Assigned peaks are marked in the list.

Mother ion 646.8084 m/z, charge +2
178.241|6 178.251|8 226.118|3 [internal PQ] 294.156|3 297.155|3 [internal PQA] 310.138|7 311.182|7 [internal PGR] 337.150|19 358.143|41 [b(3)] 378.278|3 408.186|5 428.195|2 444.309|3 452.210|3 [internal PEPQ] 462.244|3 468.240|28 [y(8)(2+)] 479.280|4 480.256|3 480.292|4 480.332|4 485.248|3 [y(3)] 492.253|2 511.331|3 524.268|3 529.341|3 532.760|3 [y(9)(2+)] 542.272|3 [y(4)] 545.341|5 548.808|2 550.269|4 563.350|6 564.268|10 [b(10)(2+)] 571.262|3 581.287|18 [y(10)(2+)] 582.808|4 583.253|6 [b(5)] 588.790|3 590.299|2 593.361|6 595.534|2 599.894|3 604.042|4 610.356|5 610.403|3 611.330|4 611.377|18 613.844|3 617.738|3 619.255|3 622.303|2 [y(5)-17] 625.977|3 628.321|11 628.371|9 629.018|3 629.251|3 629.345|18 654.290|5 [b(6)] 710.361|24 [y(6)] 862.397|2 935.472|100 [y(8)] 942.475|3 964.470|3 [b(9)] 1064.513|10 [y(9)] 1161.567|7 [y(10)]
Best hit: MPEPQAPGRYF
Confidence: 0.99
Next best: none
Formula: C59H85N15O16S | Bonds covered: 9 of 10 | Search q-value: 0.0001 | Neutral mass: 1291.602 Da

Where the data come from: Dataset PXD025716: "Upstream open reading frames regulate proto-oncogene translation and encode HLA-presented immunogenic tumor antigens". Sample: Homo sapiens. The sample: material: CD34-enriched hematopoietic progenitor cells from mobilized blood; clinical group: benign (no hematological malignancy); extract: HLA class I peptides (W6/32 immunoaffinity); method: nano-LC-MS/MS, Orbitrap Fusion Lumos, CID, positive. Prep note: protease digestion skipped. Method used for fragmentation: CID.